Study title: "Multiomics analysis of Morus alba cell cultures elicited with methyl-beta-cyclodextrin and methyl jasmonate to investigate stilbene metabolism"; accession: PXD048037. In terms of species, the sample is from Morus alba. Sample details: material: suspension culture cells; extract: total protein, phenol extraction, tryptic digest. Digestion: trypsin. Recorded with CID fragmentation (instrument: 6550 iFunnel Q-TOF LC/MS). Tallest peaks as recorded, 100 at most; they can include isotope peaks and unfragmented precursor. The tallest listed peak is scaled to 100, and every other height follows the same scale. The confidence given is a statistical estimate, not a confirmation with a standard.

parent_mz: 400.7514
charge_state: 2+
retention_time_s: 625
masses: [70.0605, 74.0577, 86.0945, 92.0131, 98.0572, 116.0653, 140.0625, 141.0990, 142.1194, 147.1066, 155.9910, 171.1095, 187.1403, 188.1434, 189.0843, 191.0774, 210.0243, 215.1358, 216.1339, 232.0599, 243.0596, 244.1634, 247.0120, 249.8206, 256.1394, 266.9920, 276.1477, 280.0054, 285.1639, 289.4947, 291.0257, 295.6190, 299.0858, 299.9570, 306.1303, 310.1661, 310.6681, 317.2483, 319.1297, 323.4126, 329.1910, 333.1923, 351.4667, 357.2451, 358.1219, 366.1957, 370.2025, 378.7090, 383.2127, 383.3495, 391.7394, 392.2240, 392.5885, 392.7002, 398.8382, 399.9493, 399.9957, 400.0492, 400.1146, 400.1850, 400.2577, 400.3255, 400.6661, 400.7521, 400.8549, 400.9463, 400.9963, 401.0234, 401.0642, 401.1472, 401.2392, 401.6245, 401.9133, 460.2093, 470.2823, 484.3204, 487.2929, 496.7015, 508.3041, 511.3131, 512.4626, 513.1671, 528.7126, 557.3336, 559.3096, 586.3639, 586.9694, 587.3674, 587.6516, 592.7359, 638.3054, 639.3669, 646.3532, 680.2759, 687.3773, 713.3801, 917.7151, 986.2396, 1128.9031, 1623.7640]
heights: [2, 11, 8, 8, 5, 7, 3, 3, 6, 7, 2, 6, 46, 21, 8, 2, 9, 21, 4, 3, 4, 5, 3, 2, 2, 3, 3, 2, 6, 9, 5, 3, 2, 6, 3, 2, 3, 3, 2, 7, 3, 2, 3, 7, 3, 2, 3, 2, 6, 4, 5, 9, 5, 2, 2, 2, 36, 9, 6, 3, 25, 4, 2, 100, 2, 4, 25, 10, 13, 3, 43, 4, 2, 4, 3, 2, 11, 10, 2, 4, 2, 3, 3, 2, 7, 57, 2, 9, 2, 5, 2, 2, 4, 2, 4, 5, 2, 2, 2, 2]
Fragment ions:
74.0577  a1
86.0945  imm(L/I)
187.1403  a2
215.1358  b2
244.1634  y2
391.7394  precursor-H2O++
487.2929  y4
557.3336  b5
586.3639  y5
587.3674  y5 13C
Call: TLVSRPK
Certainty: 0.90
Modified residues: none; Molecular formula: C35H65N11O10; Theoretical neutral mass: 799.4916 Da; Error: -4.2 ppm; Matched intensity: 23%; Bonds covered: 3 of 6; Precursor neutral mass: 799.488 Da